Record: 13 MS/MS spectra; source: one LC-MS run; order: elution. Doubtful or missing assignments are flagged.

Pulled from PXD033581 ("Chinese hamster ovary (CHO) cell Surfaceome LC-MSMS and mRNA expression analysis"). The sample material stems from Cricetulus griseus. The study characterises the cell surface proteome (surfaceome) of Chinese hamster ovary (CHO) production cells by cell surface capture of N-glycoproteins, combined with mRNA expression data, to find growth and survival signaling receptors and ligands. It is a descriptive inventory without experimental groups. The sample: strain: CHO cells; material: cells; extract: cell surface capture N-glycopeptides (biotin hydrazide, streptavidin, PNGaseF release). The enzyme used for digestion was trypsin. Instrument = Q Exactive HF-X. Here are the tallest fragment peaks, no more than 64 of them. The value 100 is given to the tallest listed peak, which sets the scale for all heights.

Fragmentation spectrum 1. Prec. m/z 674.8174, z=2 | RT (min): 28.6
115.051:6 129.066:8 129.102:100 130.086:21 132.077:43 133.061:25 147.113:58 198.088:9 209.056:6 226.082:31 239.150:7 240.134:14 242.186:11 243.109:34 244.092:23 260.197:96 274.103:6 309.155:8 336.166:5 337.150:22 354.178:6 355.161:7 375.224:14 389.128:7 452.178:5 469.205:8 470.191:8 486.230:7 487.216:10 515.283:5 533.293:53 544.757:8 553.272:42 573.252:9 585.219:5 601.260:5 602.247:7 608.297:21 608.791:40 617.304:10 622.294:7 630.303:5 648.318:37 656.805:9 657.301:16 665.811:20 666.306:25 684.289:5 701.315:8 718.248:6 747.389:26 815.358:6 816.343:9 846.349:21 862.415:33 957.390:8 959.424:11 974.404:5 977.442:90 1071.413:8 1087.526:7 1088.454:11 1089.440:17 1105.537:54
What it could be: {"N(deam)QKDDVN(deam)GTDLK": 0.98}
PTMs: deamidation on N1 and deamidation on N7; Theoretical neutral mass: 1347.6154 Da
What each peak is: 147.11 [y1] | 260.20 [y2] | 375.22 [y3] | 533.29 [y5] | 648.32 [y6] | 747.39 [y7] | 862.42 [y8] | 977.44 [y9] | 1105.54 [y10] | 553.27 [y10++] | 617.30 [y11++] | 244.09 [b2] | 487.22 [b4] | 602.25 [b5] | 701.32 [b6] | 816.34 [b7] | 974.40 [b9] | 1089.44 [b10] | 129.10 [y1-H2O] | 130.09 [y1-NH3] | 242.19 [y2-H2O] | 515.28 [y5-H2O] | 630.30 [y6-H2O] | 959.42 [y9-H2O] | 1087.53 [y10-H2O] | 544.76 [y10-NH3++] | 608.30 [y11-H2O++] | 608.79 [y11-NH3++] | 226.08 [b2-H2O] | 354.18 [b3-H2O] | 355.16 [b3-NH3] | 469.21 [b4-H2O] | 470.19 [b4-NH3] | 585.22 [b5-NH3] | 684.29 [b6-NH3] | 1071.41 [b10-H2O] | 665.81 [precursor-H2O++] | 666.31 [precursor-NH3++] | 274.10 [int. N(deam)GT] | 389.13 [int. N(deam)GTD]

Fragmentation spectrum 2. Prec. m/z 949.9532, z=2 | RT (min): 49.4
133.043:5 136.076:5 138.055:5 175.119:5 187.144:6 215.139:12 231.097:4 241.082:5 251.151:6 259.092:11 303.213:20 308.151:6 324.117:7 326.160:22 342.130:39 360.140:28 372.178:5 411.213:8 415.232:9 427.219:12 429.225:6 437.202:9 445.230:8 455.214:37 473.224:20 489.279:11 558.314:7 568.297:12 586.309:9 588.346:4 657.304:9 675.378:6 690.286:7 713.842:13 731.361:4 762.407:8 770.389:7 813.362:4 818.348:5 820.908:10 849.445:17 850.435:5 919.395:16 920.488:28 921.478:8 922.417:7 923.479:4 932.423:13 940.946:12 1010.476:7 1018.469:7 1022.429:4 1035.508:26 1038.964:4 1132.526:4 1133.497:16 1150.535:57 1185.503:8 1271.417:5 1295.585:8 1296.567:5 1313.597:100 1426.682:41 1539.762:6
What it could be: {"EETLLYDN(deam)ASSSVADRK": 0.98}
PTMs: deamidation on N8; Theoretical neutral mass: 1897.8905 Da
What each peak is: 303.21 [y2] | 489.28 [y4] | 588.35 [y5] | 675.38 [y6] | 762.41 [y7] | 849.45 [y8] | 920.49 [y9] | 1035.51 [y10] | 1150.54 [y11] | 1313.60 [y12] | 657.30 [y12++] | 1426.68 [y13] | 713.84 [y13++] | 1539.76 [y14] | 770.39 [y14++] | 820.91 [y15++] | 259.09 [b2] | 360.14 [b3] | 473.22 [b4] | 586.31 [b5] | 1018.47 [y10-NH3] | 1132.53 [y11-H2O] | 1133.50 [y11-NH3] | 1295.59 [y12-H2O] | 1296.57 [y12-NH3] | 241.08 [b2-H2O] | 342.13 [b3-H2O] | 455.21 [b4-H2O] | 568.30 [b5-H2O] | 731.36 [b6-H2O] | 231.10 [a2] | 445.23 [a4] | 558.31 [a5] | 940.95 [precursor-H2O++] | 187.14 [int. TL-CO] | 215.14 [int. TL] | 136.08 [imm. Y]

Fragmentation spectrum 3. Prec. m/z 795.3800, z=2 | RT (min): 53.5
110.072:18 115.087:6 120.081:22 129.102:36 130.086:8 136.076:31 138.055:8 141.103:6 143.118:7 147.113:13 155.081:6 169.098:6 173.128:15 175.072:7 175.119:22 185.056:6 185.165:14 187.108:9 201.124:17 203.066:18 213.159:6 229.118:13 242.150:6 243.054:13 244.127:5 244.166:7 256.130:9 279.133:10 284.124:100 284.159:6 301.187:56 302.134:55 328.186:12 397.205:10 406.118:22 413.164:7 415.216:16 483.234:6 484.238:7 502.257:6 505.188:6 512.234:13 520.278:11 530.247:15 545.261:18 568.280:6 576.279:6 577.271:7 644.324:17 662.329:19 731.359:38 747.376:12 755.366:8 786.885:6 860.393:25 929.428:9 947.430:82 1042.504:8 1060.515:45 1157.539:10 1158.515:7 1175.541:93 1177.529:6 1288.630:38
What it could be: {"DSVIN(deam)LSESVEDGPK": 0.99}
PTMs: deamidation on N5; Theoretical neutral mass: 1588.7468 Da
What each peak is: 147.11 [y1] | 244.17 [y2] | 301.19 [y3] | 545.26 [y5] | 644.32 [y6] | 731.36 [y7] | 860.39 [y8] | 947.43 [y9] | 1060.52 [y10] | 1175.54 [y11] | 1288.63 [y12] | 203.07 [b2] | 302.13 [b3] | 415.22 [b4] | 530.25 [b5] | 129.10 [y1-H2O] | 130.09 [y1-NH3] | 284.16 [y3-NH3] | 1042.50 [y10-H2O] | 1158.52 [y11-NH3] | 185.06 [b2-H2O] | 284.12 [b3-H2O] | 397.21 [b4-H2O] | 512.23 [b5-H2O] | 175.07 [a2] | 155.08 [int. GP] | 169.10 [int. SV-H2O] | 173.13 [int. LS-CO] | 185.17 [int. VI-CO] | 187.11 [int. SV] | 201.12 [int. LS] | 213.16 [int. VI] | 229.12 [int. IN(deam)] | 328.19 [int. VIN(deam)]

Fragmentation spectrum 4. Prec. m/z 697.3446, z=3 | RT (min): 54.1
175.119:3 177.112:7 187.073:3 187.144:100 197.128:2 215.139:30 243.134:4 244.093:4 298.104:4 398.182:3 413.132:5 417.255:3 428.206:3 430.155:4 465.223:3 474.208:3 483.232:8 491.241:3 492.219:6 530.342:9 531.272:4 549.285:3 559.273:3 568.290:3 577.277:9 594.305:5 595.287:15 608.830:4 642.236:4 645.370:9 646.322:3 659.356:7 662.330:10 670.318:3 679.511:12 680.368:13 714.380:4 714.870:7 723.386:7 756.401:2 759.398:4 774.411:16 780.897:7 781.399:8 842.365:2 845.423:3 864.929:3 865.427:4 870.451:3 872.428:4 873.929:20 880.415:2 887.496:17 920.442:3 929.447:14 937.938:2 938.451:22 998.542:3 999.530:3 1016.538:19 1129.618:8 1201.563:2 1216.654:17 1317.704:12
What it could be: {"TLEGEN(deam)QTSLEIEDLNRK": 0.98}
PTMs: deamidation on N6; Theoretical neutral mass: 2089.0175 Da
What each peak is: 417.26 [y3] | 530.34 [y4] | 645.37 [y5] | 774.41 [y6] | 887.50 [y7] | 1016.54 [y8] | 1129.62 [y9] | 1216.65 [y10] | 608.83 [y10++] | 1317.70 [y11] | 659.36 [y11++] | 723.39 [y12++] | 780.90 [y13++] | 845.42 [y14++] | 873.93 [y15++] | 938.45 [y16++] | 215.14 [b2] | 756.40 [y6-H2O] | 714.38 [y12-H2O++] | 714.87 [y12-NH3++] | 864.93 [y15-H2O++] | 929.45 [y16-H2O++] | 197.13 [b2-H2O] | 187.14 [a2] | 187.07 [int. EG] | 243.13 [int. LE] | 244.09 [int. N(deam)Q] | 430.16 [int. GEN(deam)Q] | 781.40 [y13++ iso1] | 865.43 [y15-H2O++ iso1]

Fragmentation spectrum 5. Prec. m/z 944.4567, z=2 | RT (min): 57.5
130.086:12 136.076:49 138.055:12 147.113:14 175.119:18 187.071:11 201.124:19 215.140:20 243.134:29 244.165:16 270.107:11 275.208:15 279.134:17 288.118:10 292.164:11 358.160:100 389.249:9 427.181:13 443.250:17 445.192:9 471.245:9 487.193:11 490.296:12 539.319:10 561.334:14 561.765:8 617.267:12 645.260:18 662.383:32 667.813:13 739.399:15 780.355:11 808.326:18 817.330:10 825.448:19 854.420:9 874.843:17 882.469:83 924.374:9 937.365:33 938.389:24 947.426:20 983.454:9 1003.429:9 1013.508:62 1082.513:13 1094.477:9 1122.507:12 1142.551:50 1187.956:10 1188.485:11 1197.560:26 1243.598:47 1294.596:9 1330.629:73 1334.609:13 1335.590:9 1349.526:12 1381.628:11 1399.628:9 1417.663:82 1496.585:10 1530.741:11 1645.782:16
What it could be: {"LEN(deam)LSSTEMGYTATLTR": 0.99}
PTMs: deamidation on N3; Theoretical neutral mass: 1886.8932 Da
What each peak is: 175.12 [y1] | 389.25 [y3] | 490.30 [y4] | 561.33 [y5] | 662.38 [y6] | 825.45 [y7] | 882.47 [y8] | 1013.51 [y9] | 1142.55 [y10] | 1243.60 [y11] | 1330.63 [y12] | 1417.66 [y13] | 1530.74 [y14] | 1645.78 [y15] | 243.13 [b2] | 358.16 [b3] | 471.25 [b4] | 215.14 [a2] | 443.25 [a4] | 201.12 [int. LS] | 445.19 [int. EN(deam)LS] | 136.08 [imm. Y]

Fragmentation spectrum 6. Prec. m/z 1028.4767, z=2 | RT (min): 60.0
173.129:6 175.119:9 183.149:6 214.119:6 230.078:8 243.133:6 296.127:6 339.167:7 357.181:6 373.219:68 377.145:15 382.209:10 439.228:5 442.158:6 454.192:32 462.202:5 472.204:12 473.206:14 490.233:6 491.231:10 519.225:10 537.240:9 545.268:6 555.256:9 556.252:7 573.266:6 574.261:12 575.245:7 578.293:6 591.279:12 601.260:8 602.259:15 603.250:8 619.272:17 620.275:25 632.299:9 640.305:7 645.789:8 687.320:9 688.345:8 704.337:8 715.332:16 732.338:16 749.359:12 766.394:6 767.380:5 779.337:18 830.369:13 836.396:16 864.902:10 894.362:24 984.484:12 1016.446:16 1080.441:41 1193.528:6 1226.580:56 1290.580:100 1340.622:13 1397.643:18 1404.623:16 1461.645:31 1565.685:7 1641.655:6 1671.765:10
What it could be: {"VNNGPLGNPIWN(deam)M(ox)SGDPTR": 0.99}
PTMs: deamidation on N12 and oxidation on M13; Theoretical neutral mass: 2054.9480 Da
What each peak is: 175.12 [y1] | 373.22 [y3] | 545.27 [y5] | 632.30 [y6] | 779.34 [y7] | 894.36 [y8] | 1080.44 [y9] | 1193.53 [y10] | 1290.58 [y11] | 645.79 [y11++] | 1404.62 [y12] | 1461.65 [y13] | 1671.77 [y15] | 836.40 [y15++] | 864.90 [y16++] | 214.12 [b2] | 715.33 [y7-CH4SO] | 830.37 [y8-CH4SO] | 1016.45 [y9-CH4SO] | 1226.58 [y11-CH4SO] | 1340.62 [y12-CH4SO] | 1397.64 [y13-CH4SO] | 578.29 [b6-NH3] | 749.36 [b8-NH3] | 382.21 [int. NGPL]

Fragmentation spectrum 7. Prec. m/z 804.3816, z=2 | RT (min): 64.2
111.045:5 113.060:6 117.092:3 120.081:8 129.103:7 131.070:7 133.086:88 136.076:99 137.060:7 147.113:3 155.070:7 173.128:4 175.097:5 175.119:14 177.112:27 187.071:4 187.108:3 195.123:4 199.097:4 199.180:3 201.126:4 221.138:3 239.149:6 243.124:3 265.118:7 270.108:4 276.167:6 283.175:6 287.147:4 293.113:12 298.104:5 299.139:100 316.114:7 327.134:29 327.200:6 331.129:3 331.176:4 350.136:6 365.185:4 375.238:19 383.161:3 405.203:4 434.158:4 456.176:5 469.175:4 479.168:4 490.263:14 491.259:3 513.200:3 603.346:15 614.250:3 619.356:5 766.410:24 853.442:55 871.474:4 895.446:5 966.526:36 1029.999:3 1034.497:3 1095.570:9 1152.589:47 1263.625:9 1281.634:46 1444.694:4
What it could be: {"YYEGELSYLN(deam)VTR": 0.99}
PTMs: deamidation on N10; Theoretical neutral mass: 1606.7515 Da
What each peak is: 175.12 [y1] | 276.17 [y2] | 375.24 [y3] | 490.26 [y4] | 603.35 [y5] | 766.41 [y6] | 853.44 [y7] | 966.53 [y8] | 1095.57 [y9] | 1152.59 [y10] | 1281.63 [y11] | 1444.69 [y12] | 327.13 [b2] | 456.18 [b3] | 513.20 [b4] | 1263.63 [y11-H2O] | 299.14 [a2] | 173.13 [int. LS-CO] | 187.07 [int. EG] | 201.13 [int. LS] | 265.12 [int. YE-CO] | 293.11 [int. YE] | 298.10 [int. EGE-H2O] | 316.11 [int. EGE] | 350.14 [int. YEG] | 136.08 [imm. Y]

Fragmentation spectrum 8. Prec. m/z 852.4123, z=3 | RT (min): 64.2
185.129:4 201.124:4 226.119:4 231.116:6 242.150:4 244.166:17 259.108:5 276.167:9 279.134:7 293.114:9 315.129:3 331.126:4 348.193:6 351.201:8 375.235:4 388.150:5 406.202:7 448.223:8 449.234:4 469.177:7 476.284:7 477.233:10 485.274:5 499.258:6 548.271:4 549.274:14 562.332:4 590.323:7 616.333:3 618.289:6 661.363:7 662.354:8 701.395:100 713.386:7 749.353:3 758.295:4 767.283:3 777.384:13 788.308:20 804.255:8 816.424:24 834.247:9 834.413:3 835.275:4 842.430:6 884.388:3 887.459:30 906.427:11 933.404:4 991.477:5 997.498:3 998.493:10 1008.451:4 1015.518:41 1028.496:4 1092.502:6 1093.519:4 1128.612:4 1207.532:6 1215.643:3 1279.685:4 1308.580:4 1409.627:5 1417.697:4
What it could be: {"ALYELAGGTN(deam)FSDSIQADPQTVTR": 0.90}
PTMs: deamidation on N10; Theoretical neutral mass: 2554.2187 Da
What each peak is: 276.17 [y2] | 375.24 [y3] | 476.28 [y4] | 701.40 [y6] | 351.20 [y6++] | 816.42 [y7] | 887.46 [y8] | 1015.52 [y9] | 1128.61 [y10] | 1215.64 [y11] | 1417.70 [y13] | 185.13 [b2] | 348.19 [b3] | 477.23 [b4] | 590.32 [b5] | 661.36 [b6] | 991.48 [b10] | 997.50 [y9-H2O] | 998.49 [y9-NH3] | 499.26 [y9-H2O++] | 1409.63 [b14-H2O] | 201.12 [int. SI] | 226.12 [int. PQ] | 242.15 [int. IQ] | 293.11 [int. YE] | 315.13 [int. QAD] | 331.13 [int. GGTN(deam)]

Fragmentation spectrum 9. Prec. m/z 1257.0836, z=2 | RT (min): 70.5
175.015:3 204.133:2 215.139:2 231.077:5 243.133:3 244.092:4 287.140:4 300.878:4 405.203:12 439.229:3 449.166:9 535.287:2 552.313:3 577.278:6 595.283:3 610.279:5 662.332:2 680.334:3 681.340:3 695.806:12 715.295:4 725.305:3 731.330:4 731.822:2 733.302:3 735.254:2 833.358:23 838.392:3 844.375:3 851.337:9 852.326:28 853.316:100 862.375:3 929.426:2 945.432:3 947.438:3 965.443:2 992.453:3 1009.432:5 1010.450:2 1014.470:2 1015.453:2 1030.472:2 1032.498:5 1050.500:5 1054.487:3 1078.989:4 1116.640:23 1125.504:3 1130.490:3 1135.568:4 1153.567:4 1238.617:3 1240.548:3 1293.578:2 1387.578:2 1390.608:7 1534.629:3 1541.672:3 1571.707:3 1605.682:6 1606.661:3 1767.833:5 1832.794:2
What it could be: {"ENLPVGANIAFM(ox)N(deam)ATDLDSGFN(deam)GK": 0.90}
PTMs: oxidation on M12, deamidation on N13 and deamidation on N22; Theoretical neutral mass: 2512.1428 Da
What each peak is: 204.13 [y2] | 610.28 [y6] | 725.31 [y7] | 838.39 [y8] | 1125.50 [y11] | 1240.55 [y12] | 1387.58 [y13] | 1534.63 [y14] | 1605.68 [y15] | 1832.79 [y17] | 1030.47 [y20++] | 1078.99 [y21++] | 244.09 [b2] | 1541.67 [y15-CH4SO] | 535.29 [b5-H2O]

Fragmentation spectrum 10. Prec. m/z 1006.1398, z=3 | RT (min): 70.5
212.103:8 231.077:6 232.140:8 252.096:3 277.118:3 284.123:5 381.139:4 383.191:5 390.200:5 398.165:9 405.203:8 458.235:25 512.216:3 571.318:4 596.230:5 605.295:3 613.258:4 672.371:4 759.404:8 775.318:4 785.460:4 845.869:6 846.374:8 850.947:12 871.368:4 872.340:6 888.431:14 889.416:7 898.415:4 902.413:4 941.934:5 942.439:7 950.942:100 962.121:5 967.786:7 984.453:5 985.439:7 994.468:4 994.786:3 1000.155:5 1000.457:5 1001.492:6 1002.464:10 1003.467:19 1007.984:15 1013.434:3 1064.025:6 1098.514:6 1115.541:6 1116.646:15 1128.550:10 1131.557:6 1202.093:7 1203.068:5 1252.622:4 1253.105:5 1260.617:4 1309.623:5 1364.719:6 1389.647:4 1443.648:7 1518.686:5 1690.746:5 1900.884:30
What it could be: {"NPGENTFELIPLGDEEEKN(deam)ESTLPEGR with an M+1 precursor": 0.90}
PTMs: deamidation on N19; Theoretical neutral mass: 3014.3993 Da
What each peak is: 232.14 [y2] | 458.24 [y4] | 571.32 [y5] | 672.37 [y6] | 759.40 [y7] | 888.43 [y8] | 1003.47 [y9] | 1131.56 [y10] | 1260.62 [y11] | 1389.65 [y12] | 1518.69 [y13] | 1690.75 [y15] | 845.87 [y15++] | 902.41 [y16++] | 1900.88 [y17] | 950.94 [y17++] | 1064.03 [y19++] | 1128.55 [y20++] | 1202.09 [y21++] | 1252.62 [y22++] | 1309.62 [y23++] | 967.79 [y26+++] | 212.10 [b2] | 398.17 [b4] | 512.22 [b5] | 613.26 [b6] | 1002.46 [b9] | 1115.54 [b10] | 941.93 [y17-H2O++] | 942.44 [y17-NH3++] | 252.10 [b3-NH3] | 381.14 [b4-NH3] | 596.23 [b6-NH3] | 871.37 [b8-H2O] | 872.34 [b8-NH3] | 984.45 [b9-H2O] | 985.44 [b9-NH3] | 1098.51 [b10-NH3] | 277.12 [int. FE] | 284.12 [int. PGE] | 383.19 [int. PLGD] | 390.20 [int. FEL] | 846.37 [y15++ iso1]

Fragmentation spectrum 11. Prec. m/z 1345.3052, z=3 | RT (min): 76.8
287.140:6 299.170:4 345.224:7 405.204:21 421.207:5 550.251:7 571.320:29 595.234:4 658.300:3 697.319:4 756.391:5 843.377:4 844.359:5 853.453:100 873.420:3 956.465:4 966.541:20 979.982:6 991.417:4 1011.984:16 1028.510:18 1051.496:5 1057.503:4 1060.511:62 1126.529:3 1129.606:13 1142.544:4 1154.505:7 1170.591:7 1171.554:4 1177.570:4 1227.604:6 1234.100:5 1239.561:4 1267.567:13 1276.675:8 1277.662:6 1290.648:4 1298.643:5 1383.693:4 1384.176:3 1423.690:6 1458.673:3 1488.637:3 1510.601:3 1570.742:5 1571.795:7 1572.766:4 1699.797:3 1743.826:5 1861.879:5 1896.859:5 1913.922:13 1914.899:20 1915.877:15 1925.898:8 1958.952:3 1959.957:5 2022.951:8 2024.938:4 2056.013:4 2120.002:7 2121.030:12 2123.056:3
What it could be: {"NAIKEGDN[+0.9840]ITLQC[+58.0055]LGNGNPPPEEFM[+15.9949]FYLPGQPEGIR": 0.70, "N[+0.9840]AIKEGDNITLQC[+58.0055]LGNGNPPPEEFM[+15.9949]FYLPGQPEGIR": 0.15}
What each peak is (top candidate): 345.22 [y3] | 571.32 [y5] | 756.39 [y7] | 853.45 [y8] | 966.54 [y9] | 1129.61 [y10] | 1276.68 [y11] | 1423.69 [y12] | 1570.74 [y13] | 1699.80 [y14] | 1925.90 [y16] | 2022.95 [y17] | 1011.98 [y17++] | 2120.00 [y18] | 1060.51 [y18++] | 299.17 [b3] | 843.38 [b8] | 956.47 [b9] | 1057.50 [b10] | 1170.59 [b11] | 1298.64 [b12] | 1572.77 [b14] | 1743.83 [b16] | 1914.90 [b18] | 1958.95 [y17-CH4SO] | 979.98 [y17-CH4SO++] | 2056.01 [y18-CH4SO] | 1028.51 [y18-CH4SO++] | 1051.50 [y18-H2O++] | 1915.88 [y34-H2O++] | 1896.86 [b18-H2O] | 421.21 [int. PPPE] | 550.25 [int. PPPEE] | 697.32 [int. PPPEEF] | 1959.96 [y17-CH4SO iso1]

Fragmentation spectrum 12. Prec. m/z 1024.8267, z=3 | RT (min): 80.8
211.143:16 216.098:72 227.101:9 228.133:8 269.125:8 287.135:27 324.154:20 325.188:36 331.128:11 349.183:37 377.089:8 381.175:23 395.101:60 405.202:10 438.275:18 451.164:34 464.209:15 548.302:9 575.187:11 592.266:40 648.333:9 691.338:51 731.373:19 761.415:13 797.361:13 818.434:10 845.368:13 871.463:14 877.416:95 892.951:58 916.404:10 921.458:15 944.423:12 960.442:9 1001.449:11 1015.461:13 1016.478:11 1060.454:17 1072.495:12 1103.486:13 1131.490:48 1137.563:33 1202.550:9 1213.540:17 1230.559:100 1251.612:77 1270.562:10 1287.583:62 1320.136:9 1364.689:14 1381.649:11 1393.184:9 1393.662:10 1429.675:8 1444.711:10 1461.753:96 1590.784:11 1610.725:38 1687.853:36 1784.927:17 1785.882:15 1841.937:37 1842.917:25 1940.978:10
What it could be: {"NTAFNLTC[+58.0055]HAVGPPEPINIFWVQN[+0.9840]SSR with an M+1 precursor": 0.90}
What each peak is: 349.18 [y3] | 464.21 [y4] | 592.27 [y5] | 691.34 [y6] | 877.42 [y7] | 1137.56 [y9] | 1251.61 [y10] | 1364.69 [y11] | 1461.75 [y12] | 731.37 [y12++] | 1590.78 [y13] | 1687.85 [y14] | 1784.93 [y15] | 892.95 [y15++] | 1841.94 [y16] | 921.46 [y16++] | 1940.98 [y17] | 1393.18 [y24++] | 216.10 [b2] | 287.14 [b3] | 1060.45 [b9] | 1131.49 [b10] | 1230.56 [b11] | 1287.58 [b12] | 1610.73 [b15] | 1444.71 [y12-NH3] | 269.13 [b3-H2O] | 1213.54 [b11-NH3] | 1270.56 [b12-NH3] | 797.36 [b15-NH3++] | 211.14 [int. PI] | 227.10 [int. PE] | 228.13 [int. NL] | 324.15 [int. PPE] | 325.19 [int. PIN] | 331.13 [int. QN[+0.9840]S] | 381.18 [int. GPPE] | 438.28 [int. PINI] | 648.33 [int. PPEPIN]

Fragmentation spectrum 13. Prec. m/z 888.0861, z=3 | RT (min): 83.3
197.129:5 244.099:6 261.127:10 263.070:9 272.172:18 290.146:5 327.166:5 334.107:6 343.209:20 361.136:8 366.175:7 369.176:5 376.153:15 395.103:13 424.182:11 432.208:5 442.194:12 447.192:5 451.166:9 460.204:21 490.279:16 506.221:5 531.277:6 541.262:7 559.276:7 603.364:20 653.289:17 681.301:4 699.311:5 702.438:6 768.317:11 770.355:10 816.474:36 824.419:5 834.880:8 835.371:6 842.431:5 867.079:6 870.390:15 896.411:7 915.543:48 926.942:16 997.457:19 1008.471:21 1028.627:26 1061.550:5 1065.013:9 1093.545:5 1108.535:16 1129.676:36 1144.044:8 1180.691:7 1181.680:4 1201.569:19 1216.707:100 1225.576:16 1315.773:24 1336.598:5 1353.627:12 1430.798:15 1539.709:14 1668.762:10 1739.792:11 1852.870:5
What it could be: {"LM(ox)DASLYLAEWQN(deam)ITKN(deam)FSEDR": 0.95}
PTMs: oxidation on M2, deamidation on N13 and deamidation on N17; Theoretical neutral mass: 2661.2268 Da
What each peak is: 290.15 [y2] | 506.22 [y4] | 653.29 [y5] | 768.32 [y6] | 896.41 [y7] | 997.46 [y8] | 1225.58 [y10] | 1353.63 [y11] | 1539.71 [y12] | 770.36 [y12++] | 1668.76 [y13] | 834.88 [y13++] | 1739.79 [y14] | 870.39 [y14++] | 1852.87 [y15] | 926.94 [y15++] | 1008.47 [y16++] | 1065.01 [y17++] | 1108.54 [y18++] | 1144.04 [y19++] | 1201.57 [y20++] | 261.13 [b2] | 376.15 [b3] | 447.19 [b4] | 1336.60 [y11-NH3] | 197.13 [b2-CH4SO] | 334.11 [int. M(ox)DA]